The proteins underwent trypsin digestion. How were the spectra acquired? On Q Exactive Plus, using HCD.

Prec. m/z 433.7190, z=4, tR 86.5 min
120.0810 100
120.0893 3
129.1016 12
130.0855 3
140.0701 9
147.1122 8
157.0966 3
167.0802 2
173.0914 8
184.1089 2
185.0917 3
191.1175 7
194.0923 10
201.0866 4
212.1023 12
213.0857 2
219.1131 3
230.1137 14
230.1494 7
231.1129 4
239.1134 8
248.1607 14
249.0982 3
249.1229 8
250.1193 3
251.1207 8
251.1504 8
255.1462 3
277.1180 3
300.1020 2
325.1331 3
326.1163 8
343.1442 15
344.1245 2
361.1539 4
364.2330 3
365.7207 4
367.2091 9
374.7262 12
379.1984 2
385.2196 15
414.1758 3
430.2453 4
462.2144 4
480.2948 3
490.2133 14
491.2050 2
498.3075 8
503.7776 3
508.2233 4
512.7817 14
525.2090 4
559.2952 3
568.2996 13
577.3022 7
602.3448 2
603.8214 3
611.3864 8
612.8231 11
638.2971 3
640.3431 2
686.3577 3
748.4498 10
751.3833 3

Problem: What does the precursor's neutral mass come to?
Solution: 1730.847 Da, from (m/z − 1.00728) × 4.

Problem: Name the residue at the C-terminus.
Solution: K, lysine.

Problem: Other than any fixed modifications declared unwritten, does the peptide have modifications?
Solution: None to report.

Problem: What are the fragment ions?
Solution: 120.0810 = F immonium, 129.1016 = y1-H2O, 130.0855 = y1-NH3, 147.1122 = y1, 173.0914 = internal-AE-CO, 184.1089 = y3-H2O(2+), 191.1175 = internal-FA-CO, 201.0866 = internal-AE, 212.1023 = b2-H2O, 213.0857 = b2-NH3, 219.1131 = internal-FA, 230.1137 = b2, 230.1494 = y2-H2O, 239.1134 = internal-HT, 248.1607 = y2, 249.1229 = internal-EF-CO, 251.1504 = internal-HL, 277.1180 = internal-EF, 343.1442 = b3-H2O, 344.1245 = b3-NH3, 361.1539 = b3, 364.2330 = internal-HLI, 365.7207 = y6-H2O(2+), 367.2091 = y3-H2O, 374.7262 = y6(2+), 385.2196 = y3, 414.1758 = internal-FEH, 430.2453 = y7-H2O(2+), 480.2948 = y4-H2O, 490.2133 = b4-H2O, 498.3075 = y4, 503.7776 = y8-H2O(2+), 508.2233 = b4, 512.7817 = y8(2+), 568.2996 = y9-H2O(2+), 577.3022 = y9(2+), 603.8214 = y10-H2O(2+), 611.3864 = y5, 612.8231 = y10(2+), 686.3577 = y11(2+), 748.4498 = y6

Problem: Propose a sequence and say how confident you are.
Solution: QTMFAEFEHLIHTK (firm, 99%)

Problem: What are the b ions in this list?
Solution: b2, b3 and b4.